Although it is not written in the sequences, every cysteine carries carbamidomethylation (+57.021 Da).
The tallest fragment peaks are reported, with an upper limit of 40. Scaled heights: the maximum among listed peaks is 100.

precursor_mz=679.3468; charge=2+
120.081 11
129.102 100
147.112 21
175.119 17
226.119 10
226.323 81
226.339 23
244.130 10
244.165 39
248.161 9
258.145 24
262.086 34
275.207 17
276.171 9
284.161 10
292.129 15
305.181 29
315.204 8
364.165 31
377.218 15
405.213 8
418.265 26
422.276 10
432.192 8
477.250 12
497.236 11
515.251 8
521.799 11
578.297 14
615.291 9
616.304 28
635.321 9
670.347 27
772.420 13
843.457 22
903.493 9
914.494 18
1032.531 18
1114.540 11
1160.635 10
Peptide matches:
  EADKAAAKEEAPK	good
Mods: none
Mass error: -7.0 ppm
Share of listed intensity explained: 36%
Bond coverage: 7 of 12
Source protein: Brain acid soluble protein 1 (Basp1, Q05175)
Protein's organism: Rattus norvegicus
Residues whose order the peaks leave open: E1-D3, A7-E10
Peak identities:
129.102 y1-H2O
147.112 y1
244.165 y2
315.204 y3
497.236 b5-H2O
515.251 b5
521.799 y10 2+
670.347 parent-H2O 2+
772.420 y7
843.457 y8
914.494 y9
1114.540 b11

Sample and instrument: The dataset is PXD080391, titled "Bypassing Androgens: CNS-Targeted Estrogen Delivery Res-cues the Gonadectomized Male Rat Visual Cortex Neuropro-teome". Derived from Rattus norvegicus. Conditions of this sample: strain: Brown Norway; material: visual cortex. Protein cleavage by trypsin. MS instrument: Orbitrap Exploris 480.